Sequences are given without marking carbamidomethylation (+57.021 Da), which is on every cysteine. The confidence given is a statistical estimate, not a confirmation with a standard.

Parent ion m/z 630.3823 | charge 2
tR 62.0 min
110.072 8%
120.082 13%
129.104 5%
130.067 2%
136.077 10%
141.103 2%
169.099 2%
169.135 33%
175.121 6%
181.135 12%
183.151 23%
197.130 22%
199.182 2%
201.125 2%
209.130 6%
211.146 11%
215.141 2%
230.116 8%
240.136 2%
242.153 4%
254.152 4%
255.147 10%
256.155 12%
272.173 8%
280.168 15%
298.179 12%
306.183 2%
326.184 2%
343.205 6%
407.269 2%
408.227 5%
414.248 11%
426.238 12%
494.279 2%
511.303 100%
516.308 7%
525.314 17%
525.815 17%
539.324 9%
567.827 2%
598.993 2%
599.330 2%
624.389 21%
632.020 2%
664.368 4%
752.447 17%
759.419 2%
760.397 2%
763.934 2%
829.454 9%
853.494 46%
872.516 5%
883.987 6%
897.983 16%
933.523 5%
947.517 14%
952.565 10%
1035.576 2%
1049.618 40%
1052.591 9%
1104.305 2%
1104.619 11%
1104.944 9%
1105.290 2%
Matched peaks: 175.121 is y1, 272.173 is y2, 414.248 is y4, 511.303 is y5, 624.389 is y6, 752.447 is y7, 853.494 is y8, 952.565 is y9, 1049.618 is y10, 525.314 is y10++, 211.146 is b2, 407.269 is b4, 255.147 is y2-NH3, 326.184 is y3-NH3, 494.279 is y5-NH3, 516.308 is y10-H2O++, 183.151 is a2, 141.103 is internal-PA-CO, 169.099 is internal-PA, 169.135 is internal-PV-CO, 197.130 is internal-PV, 201.125 is internal-VT, 230.116 is internal-TQ, 240.136 is internal-PAA, 242.153 is internal-QL, 280.168 is internal-PVT-H2O, 298.179 is internal-PVT, 426.238 is internal-PVTQ, 539.324 is internal-PVTQL, 525.815 is y10++ iso1
Top hit: PLPVTQLPAAPR
Reliability: almost certain, 99%
Modifications: none
Monoisotopic mass: 1258.7398 Da
Explained intensity: 70%
Source protein: Arylsulfatase G (ARSG, Q96EG1)
Residues: 253-264
Order taken from the database: P1-L2

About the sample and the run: Species: Homo sapiens. The fragments were produced by HCD.